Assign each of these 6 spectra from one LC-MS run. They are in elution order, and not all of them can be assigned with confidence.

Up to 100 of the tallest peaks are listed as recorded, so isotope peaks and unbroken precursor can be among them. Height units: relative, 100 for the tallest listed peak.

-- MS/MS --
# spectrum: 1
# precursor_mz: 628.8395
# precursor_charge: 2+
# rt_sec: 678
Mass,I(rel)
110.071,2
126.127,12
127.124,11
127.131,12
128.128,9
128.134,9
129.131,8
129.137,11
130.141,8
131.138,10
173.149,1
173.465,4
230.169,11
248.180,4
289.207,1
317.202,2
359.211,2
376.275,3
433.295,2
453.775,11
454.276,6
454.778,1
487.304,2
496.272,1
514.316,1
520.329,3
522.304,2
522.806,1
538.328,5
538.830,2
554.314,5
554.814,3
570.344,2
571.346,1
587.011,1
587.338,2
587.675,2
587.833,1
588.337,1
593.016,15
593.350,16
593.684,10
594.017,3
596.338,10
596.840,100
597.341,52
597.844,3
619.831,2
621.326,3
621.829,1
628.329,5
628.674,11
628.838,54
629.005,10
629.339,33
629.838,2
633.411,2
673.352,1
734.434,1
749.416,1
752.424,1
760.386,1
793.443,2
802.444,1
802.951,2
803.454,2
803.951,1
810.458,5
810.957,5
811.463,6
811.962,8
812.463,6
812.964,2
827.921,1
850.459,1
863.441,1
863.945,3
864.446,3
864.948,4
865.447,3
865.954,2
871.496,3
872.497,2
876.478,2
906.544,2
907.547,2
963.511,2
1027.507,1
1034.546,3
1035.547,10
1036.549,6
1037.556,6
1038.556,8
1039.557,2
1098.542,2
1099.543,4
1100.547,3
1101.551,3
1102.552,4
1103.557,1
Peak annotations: y(1) = 376.275; y(2) = 433.295; y(3) = 520.329; y(4) = 633.411; y(5) = 793.443; b(1) = 317.202; y(6)-CH4SO = 876.478; b(4)-CH4SO = 673.352; b(5)-CH4SO = 760.386; a(1) = 289.207; precursor-CH4SO 2+ = 596.840; precursor-H2O 2+ = 619.831; precursor 2+ = 628.838; whole tag = 230.169; tag reporter = 126.127; tag reporter = 127.124; tag reporter = 127.131; tag reporter = 128.128; tag reporter = 128.134; tag reporter = 129.131; tag reporter = 129.137; tag reporter = 130.141; tag reporter = 131.138; precursor-CH4SO 2+ 13C = 597.341; precursor-CH4SO 2+ 13C2 = 597.844; precursor 2+ 13C = 629.339; precursor 2+ 13C2 = 629.838
Peptide call: [TMT6plex]-SM[Oxidation]C[Carbamidomethyl]LSGK[TMT6plex] - 90%
PTMs: a TMT 6/10/11-plex tag on the N-terminus, oxidation on M2, carbamidomethylation on C3 and a TMT 6/10/11-plex tag on K7
Precursor neutral mass: 1255.664 Da

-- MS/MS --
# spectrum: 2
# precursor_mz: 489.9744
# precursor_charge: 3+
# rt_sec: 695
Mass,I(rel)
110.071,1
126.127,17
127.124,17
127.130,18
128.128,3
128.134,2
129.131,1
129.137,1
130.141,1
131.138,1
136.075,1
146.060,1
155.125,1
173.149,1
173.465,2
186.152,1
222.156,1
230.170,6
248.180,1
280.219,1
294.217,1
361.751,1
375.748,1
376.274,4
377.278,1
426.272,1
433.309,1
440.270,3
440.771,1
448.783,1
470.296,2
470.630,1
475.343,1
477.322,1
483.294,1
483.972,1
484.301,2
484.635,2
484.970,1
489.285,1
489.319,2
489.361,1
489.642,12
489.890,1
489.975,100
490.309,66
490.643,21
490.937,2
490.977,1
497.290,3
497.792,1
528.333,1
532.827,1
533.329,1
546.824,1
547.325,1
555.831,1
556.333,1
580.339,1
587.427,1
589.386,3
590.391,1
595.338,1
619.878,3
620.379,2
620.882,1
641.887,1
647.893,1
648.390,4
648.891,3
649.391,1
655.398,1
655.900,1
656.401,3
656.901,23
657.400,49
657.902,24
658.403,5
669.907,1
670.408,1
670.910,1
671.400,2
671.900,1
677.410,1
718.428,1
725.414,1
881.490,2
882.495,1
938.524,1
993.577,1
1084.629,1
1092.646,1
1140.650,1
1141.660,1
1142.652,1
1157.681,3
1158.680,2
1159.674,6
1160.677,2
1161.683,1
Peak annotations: y(1) = 376.274; y(4) = 589.386; y(5) = 718.428; y(6) = 881.490; b(1) = 587.427; b(1) 2+ = 294.217; b(2) 2+ = 375.748; b(3) 2+ = 440.270; b(6) = 1092.646; b(6) 2+ = 546.824; precursor-H2O 3+ = 483.972; precursor-NH3 3+ = 484.301; precursor 3+ = 489.975; immonium Y = 136.075; whole tag = 230.170; tag reporter = 126.127; tag reporter = 127.124; tag reporter = 127.130; tag reporter = 128.128; tag reporter = 128.134; tag reporter = 129.131; tag reporter = 129.137; tag reporter = 130.141; tag reporter = 131.138; y(1) 13C = 377.278; b(3) 2+ 13C = 440.771; precursor-NH3 3+ 13C = 484.635; precursor-NH3 3+ 13C2 = 484.970; precursor 3+ 13C = 490.309; precursor 3+ 13C2 = 490.643; precursor 3+ 13C3 = 490.977; b(6) 2+ 13C = 547.325; y(4) 13C = 590.391; y(6) 13C = 882.495
Peptide call: [TMT6plex]-K[TMT6plex]YEAAAK[TMT6plex] - 55% / anything else - 45%
Precursor neutral mass: 1466.901 Da

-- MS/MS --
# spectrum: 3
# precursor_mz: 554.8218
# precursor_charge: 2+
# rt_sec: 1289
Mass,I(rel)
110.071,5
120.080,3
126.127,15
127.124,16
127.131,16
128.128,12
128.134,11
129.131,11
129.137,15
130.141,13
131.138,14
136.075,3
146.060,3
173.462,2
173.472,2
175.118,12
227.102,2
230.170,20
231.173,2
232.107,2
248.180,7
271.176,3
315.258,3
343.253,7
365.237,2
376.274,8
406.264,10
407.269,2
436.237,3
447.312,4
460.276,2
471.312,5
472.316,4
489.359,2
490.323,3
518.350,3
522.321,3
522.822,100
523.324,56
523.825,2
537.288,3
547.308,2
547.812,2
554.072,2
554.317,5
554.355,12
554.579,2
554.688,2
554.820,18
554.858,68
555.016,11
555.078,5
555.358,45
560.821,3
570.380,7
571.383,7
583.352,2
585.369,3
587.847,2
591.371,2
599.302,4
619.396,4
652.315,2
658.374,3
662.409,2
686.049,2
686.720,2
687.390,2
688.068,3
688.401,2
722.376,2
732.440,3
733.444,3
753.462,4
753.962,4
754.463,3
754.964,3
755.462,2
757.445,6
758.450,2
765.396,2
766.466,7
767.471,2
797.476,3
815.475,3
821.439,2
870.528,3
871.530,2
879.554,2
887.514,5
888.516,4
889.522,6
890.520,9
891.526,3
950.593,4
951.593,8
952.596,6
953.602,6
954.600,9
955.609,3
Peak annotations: y(1) = 175.118; y(5) = 585.369; y(6) = 732.440; b(4) = 722.376; b(5) = 821.439; y(2)-NH3 = 271.176; b(2)-CH4SO = 460.276; b(4)-CH4SO = 658.374; b(5)-CH4SO = 757.445; b(6)-CH4SO = 870.528; precursor-CH4SO 2+ = 522.822; precursor 2+ = 554.820; immonium F = 120.080; whole tag = 230.170; tag reporter = 126.127; tag reporter = 127.124; tag reporter = 127.131; tag reporter = 128.128; tag reporter = 128.134; tag reporter = 129.131; tag reporter = 129.137; tag reporter = 130.141; tag reporter = 131.138; whole tag 13C = 231.173; precursor-CH4SO 2+ 13C = 523.324; precursor-CH4SO 2+ 13C2 = 523.825; b(5)-CH4SO 13C = 758.450; b(6)-CH4SO 13C = 871.530
Peptide call: [TMT6plex]-M[Oxidation]FPTVLR - 65% / anything else - 35%
Precursor neutral mass: 1107.629 Da

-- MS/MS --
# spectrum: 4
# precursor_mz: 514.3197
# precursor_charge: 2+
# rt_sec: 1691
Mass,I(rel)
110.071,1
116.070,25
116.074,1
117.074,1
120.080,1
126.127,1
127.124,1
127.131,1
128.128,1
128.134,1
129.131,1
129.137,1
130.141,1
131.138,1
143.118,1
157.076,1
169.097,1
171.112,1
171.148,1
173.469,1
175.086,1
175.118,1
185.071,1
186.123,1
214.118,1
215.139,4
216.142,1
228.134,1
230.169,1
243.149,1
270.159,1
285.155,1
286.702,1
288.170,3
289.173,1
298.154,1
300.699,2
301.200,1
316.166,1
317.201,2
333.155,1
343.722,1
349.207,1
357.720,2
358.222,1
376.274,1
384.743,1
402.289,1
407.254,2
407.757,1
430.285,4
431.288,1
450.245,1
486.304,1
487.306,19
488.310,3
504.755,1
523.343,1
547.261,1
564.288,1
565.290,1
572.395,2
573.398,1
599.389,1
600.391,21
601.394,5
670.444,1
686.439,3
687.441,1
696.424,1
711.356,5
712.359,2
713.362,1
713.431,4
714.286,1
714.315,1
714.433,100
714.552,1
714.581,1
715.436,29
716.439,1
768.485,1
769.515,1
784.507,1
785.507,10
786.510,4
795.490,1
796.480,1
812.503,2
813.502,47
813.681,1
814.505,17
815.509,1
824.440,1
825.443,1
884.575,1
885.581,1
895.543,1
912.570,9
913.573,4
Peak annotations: y(1) = 116.070; y(2) = 215.139; b(1) = 317.201; b(2) = 430.285; b(3) = 487.306; b(4) = 600.391; b(5) = 714.433; b(6) = 813.502; b(7) = 912.570; b(5)-H2O = 696.424; b(6)-H2O = 795.490; b(6)-NH3 = 796.480; b(7)-NH3 = 895.543; a(2) = 402.289; a(4) = 572.395; a(5) = 686.439; a(6) = 785.507; a(7) = 884.575; internal IG-CO = 143.118; internal IG = 171.112; internal NV-CO = 186.123; internal NV = 214.118; internal IN = 228.134; internal GIN = 285.155; whole tag = 230.169; tag reporter = 126.127; tag reporter = 127.124; tag reporter = 127.131; tag reporter = 128.128; tag reporter = 128.134; tag reporter = 129.131; tag reporter = 129.137; tag reporter = 130.141; tag reporter = 131.138; y(1) 13C = 117.074; y(2) 13C = 216.142; b(2) 13C = 431.288; b(3) 13C = 488.310; a(4) 13C = 573.398; b(4) 13C = 601.394; a(5) 13C = 687.441; b(5) 13C = 715.436; b(5) 13C2 = 716.439; a(6) 13C = 786.510; b(6) 13C = 814.505; b(6) 13C2 = 815.509; a(7) 13C = 885.581; b(7) 13C = 913.573
Peptide call: [TMT6plex]-SIGINVVP - 98%
PTMs: a TMT 6/10/11-plex tag on the N-terminus
Precursor neutral mass: 1026.625 Da

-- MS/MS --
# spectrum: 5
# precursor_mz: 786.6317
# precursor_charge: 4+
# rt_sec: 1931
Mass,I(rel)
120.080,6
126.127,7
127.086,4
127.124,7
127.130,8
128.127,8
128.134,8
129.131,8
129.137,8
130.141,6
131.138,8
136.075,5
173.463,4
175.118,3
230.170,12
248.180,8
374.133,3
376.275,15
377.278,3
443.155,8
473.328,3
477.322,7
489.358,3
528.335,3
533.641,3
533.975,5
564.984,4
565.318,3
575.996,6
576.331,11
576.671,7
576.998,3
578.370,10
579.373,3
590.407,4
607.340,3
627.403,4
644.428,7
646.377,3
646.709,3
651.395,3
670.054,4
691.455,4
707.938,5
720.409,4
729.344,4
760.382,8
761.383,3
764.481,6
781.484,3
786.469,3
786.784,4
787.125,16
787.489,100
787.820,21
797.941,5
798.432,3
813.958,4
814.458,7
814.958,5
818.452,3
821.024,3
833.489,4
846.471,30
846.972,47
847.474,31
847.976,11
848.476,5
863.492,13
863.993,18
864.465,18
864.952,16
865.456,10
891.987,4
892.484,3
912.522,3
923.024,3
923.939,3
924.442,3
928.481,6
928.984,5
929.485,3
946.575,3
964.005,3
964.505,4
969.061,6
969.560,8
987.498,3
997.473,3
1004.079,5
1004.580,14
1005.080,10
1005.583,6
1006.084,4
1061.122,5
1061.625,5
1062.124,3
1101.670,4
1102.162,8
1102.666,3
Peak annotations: y(1) = 175.118; y(11) 2+ = 729.344; y(14) 2+ = 923.939; y(15) 2+ = 997.473; b(5) = 760.382; immonium F = 120.080; immonium Y = 136.075; whole tag = 230.170; tag reporter = 126.127; tag reporter = 127.124; tag reporter = 127.130; tag reporter = 128.127; tag reporter = 128.134; tag reporter = 129.131; tag reporter = 129.137; tag reporter = 130.141; tag reporter = 131.138; b(5) 13C = 761.383; y(14) 2+ 13C = 924.442
Peptide call: [TMT6plex]-DIMGNINYFFELHDDDGDGK[TMT6plex]VDR - 85% / anything else - 15%
PTMs: a TMT 6/10/11-plex tag on the N-terminus and a TMT 6/10/11-plex tag on K20
Precursor neutral mass: 3142.498 Da

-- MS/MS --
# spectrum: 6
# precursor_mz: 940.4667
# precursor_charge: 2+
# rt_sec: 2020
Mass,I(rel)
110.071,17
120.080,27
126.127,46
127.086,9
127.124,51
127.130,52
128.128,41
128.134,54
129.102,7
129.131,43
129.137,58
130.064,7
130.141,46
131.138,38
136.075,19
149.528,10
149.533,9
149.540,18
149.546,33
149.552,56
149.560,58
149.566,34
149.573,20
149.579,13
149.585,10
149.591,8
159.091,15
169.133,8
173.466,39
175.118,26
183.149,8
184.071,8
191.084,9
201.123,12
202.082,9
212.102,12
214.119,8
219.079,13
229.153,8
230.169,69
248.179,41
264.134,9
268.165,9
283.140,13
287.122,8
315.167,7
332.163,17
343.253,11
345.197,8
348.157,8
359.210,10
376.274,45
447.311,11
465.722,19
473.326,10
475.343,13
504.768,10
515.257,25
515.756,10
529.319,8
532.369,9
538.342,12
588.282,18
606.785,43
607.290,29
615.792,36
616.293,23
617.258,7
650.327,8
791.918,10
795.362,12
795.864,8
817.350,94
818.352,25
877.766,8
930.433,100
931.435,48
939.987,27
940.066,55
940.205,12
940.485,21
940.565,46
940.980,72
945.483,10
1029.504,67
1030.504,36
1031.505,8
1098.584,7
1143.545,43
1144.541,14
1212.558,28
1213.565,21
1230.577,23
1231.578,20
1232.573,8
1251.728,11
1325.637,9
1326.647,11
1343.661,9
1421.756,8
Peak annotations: no ion series assigned
Peptide call: none found
Precursor neutral mass: 1878.919 Da

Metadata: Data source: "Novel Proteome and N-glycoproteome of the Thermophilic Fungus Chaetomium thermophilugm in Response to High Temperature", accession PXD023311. The sample was obtained from Thermochaetoides thermophila. The sample: strain: CGMCC 3.17990; material: mycelium; medium: CCM medium; time: 3 days growth; temperature: 30, 50 and 55 °C mixed in one TMT set; fraction: 12. Proteolysis was carried out with trypsin. Which instrument and fragmentation? Q Exactive Plus and HCD.